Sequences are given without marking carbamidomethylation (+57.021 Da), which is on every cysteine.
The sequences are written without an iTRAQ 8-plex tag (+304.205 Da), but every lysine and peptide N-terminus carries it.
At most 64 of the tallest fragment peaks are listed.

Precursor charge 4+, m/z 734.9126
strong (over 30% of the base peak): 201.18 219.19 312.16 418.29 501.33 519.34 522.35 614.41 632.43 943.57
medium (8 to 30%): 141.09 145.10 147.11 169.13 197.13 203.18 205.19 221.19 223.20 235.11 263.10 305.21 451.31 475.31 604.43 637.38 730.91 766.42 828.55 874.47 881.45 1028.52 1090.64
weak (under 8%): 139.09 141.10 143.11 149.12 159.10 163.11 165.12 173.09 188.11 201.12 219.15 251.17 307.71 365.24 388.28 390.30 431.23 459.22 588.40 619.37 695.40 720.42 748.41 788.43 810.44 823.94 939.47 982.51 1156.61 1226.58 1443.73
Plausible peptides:
* ITLPVDFVTADKFDEN[+0.9840]AK: 0.99
Modifications: deamidation on N16
Formula: C113[13C]21H214N29[15N]3O40
Precursor error: -3.3 ppm
Share of listed intensity explained: 69%
Bond coverage: 16 of 17
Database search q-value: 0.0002
From protein: Phosphoglycerate kinase (PGK1, A0A452E122)
Peak annotations: int. PV-CO (169.13) | int. TA (173.09) | int. PV (197.13) | int. VT (201.12) | int. DF-CO (235.11) | int. DF (263.10) | tag ion (305.21) | int. PVD (312.16) | a1 (390.30) | b1 (418.29) | y1 (451.31) | int. PVDF (459.22) | b2-H2O (501.33) | b2 (519.34) | y2 (522.35) | a3 (604.43) | b3-H2O (614.41) | y3-H2O (619.37) | b3 (632.43) | y3 (637.38) | int. DKF (695.40) | int. TADK (720.42) | y7^2 (730.91) | y4-H2O (748.41) | y4 (766.42) | y8^2 (788.43) | y9^2 (823.94) | b5 (828.55) | y10^2 (874.47) | y5 (881.45) | b6 (943.57) | y6 (1028.52) | b7 (1090.64)

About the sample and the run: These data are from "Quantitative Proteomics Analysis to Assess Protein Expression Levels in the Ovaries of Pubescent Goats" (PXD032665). The analysed material came from Capra hircus. Conditions of this sample: strain: Anhui white goat; material: ovary; itraq mix: prepubertal and pubertal ovaries. The enzyme used for digestion was trypsin. The spectra were recorded on Q Exactive HF.